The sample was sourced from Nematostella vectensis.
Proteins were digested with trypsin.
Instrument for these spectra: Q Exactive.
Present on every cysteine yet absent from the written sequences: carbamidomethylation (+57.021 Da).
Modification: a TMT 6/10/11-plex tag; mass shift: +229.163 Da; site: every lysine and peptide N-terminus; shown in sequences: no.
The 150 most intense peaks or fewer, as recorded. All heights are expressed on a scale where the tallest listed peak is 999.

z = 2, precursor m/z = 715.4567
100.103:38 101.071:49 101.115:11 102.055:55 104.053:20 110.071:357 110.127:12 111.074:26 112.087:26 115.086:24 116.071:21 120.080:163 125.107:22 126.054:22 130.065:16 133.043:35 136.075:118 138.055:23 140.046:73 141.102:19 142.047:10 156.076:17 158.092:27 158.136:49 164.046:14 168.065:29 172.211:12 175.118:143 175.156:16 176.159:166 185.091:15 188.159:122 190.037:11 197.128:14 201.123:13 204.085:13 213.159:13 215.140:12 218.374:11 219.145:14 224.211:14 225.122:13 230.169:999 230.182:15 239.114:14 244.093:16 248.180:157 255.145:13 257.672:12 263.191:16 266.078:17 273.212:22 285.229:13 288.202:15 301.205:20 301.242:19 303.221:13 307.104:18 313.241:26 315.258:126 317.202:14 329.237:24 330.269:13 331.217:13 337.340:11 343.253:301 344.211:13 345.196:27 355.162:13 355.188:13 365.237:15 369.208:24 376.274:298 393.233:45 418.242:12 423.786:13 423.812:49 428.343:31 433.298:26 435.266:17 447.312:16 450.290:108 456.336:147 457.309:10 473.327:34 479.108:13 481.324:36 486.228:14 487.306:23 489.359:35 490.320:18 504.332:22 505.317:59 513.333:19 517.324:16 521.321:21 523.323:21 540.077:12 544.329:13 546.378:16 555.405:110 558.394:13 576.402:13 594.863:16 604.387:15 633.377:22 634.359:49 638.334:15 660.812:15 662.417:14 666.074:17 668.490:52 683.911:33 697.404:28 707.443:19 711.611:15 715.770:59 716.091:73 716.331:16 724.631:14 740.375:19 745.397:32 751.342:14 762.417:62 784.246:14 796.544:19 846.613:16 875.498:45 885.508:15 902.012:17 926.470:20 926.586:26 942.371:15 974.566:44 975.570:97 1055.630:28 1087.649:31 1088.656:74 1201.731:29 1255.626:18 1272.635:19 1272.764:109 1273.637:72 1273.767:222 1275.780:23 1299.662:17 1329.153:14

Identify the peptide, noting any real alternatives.
LIVLQEEK (prob. 99%)

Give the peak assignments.
  101.071 Imm-Q
  102.055 Imm-E
  230.169 tag ion
  315.258 a1
  343.253 b1
  376.274 y1
  428.343 a2
  456.336 b2
  487.306 y2-H2O
  505.317 y2
  544.329 y7++
  555.405 b3
  634.359 y3
  668.490 b4
  745.397 y4-NH3
  762.417 y4
  796.544 b5
  875.498 y5
  974.566 y6
  1087.649 y7

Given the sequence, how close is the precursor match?
The calculated m/z comes out at 715.4552, for an error of +2.2 ppm.

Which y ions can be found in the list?
y1, y2, y3, y4, y5, y6 and y7.

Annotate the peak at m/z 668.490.
Ion: b4. m/z: 668.490. Corresponds to the first 4 residues (LIVL), charge 1+.